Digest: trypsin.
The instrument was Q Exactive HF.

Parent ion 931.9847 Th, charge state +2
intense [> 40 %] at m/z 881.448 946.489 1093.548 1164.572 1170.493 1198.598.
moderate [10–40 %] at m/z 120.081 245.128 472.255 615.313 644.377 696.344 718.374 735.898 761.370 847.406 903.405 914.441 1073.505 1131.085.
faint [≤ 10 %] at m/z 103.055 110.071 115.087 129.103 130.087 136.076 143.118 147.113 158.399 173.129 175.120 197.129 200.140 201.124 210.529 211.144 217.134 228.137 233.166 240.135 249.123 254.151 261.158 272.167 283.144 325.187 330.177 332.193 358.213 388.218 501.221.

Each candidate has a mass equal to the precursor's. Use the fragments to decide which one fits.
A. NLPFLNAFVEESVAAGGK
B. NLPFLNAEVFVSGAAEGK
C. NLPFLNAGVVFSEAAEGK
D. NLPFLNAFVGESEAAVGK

A
In terms of matched b and y ions, the counts are 11 for A, 7 for B, 6 for C and 8 for D.

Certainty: secure
Peaks accounted for:
m/z 120.08: imm(F)
m/z 129.10: y1-H2O+
m/z 130.09: y1-NH3+
m/z 147.11: y1+
m/z 200.14: a2+
m/z 211.14: LP internal
m/z 217.13: PF-CO internal
m/z 228.14: b2+
m/z 245.13: PF internal
m/z 261.16: y3+
m/z 325.19: b3+
m/z 332.19: y4+
m/z 358.21: LPF internal
m/z 472.26: b4+
m/z 718.37: y8+
m/z 761.37: y15-NH3++
m/z 847.41: y9+
m/z 946.49: y10+
m/z 1093.55: y11+
m/z 1164.57: y12+